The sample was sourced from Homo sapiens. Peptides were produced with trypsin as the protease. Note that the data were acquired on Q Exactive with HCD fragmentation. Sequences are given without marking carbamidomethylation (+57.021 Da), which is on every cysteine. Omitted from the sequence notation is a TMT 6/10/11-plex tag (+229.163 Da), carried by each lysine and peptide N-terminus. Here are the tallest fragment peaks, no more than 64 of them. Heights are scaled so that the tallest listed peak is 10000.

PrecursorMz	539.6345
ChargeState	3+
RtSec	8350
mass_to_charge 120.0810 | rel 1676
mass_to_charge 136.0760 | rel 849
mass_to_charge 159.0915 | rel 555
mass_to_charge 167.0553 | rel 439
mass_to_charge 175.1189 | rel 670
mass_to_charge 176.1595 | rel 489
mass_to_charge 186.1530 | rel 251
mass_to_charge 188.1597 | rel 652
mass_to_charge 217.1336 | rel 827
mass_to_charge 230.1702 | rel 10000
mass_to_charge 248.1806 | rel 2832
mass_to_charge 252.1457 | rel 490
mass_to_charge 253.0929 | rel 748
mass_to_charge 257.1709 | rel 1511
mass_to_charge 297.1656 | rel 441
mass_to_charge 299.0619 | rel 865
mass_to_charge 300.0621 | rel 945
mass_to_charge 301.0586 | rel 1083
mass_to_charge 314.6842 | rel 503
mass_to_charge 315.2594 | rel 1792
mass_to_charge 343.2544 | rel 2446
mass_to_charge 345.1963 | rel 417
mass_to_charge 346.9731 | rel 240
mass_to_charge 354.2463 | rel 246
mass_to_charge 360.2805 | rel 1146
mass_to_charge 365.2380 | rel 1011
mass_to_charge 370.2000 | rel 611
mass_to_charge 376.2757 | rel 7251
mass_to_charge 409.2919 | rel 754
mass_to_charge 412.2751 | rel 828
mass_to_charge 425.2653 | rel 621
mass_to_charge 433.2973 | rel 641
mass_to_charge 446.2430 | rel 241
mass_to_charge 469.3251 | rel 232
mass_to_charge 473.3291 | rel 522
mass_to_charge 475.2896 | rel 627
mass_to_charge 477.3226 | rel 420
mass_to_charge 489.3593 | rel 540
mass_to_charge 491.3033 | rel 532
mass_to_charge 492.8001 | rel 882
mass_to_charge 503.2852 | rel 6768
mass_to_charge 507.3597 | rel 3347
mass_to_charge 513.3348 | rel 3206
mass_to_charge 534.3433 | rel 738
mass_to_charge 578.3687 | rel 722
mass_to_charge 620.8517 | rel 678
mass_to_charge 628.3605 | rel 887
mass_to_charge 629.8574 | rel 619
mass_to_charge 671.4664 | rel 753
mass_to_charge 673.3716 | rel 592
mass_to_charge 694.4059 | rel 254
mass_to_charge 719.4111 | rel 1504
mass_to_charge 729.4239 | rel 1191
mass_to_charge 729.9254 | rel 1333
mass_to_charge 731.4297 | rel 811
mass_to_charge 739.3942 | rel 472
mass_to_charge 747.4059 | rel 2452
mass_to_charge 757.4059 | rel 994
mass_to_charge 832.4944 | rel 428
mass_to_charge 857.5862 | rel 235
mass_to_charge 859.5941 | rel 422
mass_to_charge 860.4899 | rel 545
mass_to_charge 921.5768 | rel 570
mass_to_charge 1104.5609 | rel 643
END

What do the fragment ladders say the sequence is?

The precursor has m/z 539.6345 and charge 3+, which gives a neutral mass of 1615.882 Da.

y series | from C-terminus | start H2O + H+ (19.018):
y1 376.2757: +357.2579 = K(+229.16)
y2 513.3348: +137.0591 = H
y3 628.3605: +115.0257 = D
y4 757.4059: +129.0454 = E
Difference between MH+ and the last y ion: 859.48 = a gap (residues unknown)

From the N-terminus, the b series, with one proton (1.007) as its origin:
b1 343.2544: +342.2471 = L/I with the terminal +229.16
b2 503.2852: +160.0308 = C(+57.02)
b4 747.4059: +244.1207 = a gap, perhaps F + P, or L/I + M
b5 860.4899: +113.0840 = L/I
b7 1104.5609: +244.0710 = a gap, perhaps D + E, or M(+15.99) + P
MH+ less water exceeds the last b ion by 494.32, corresponding to a gap, perhaps H + K(+229.16)

These singly charged ions give only part of the sequence: LC[gap 244.1207]LEDHK. Mass does not tell L from I, so L stands for either.

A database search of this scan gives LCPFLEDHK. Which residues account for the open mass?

244.1207: PF, 244.121 by calculation
The whole peptide comes to 1615.880 Da, against 1615.882 measured.

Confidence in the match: confident
Matched peaks: F immonium = 120.08 | cleaved tag = 230.17 | int(DH) = 253.09 | y2^2 = 257.17 | y3^2 = 314.68 | a1 = 315.26 | b1 = 343.25 | y4-18^2 = 370.20 | y1 = 376.28 | a2 = 475.29 | b2 = 503.29 | y2 = 513.33 | y3 = 628.36 | a4 = 719.41 | y4-18 = 739.39 | b4 = 747.41 | y4 = 757.41 | a5 = 832.49 | b5 = 860.49 | b7 = 1104.56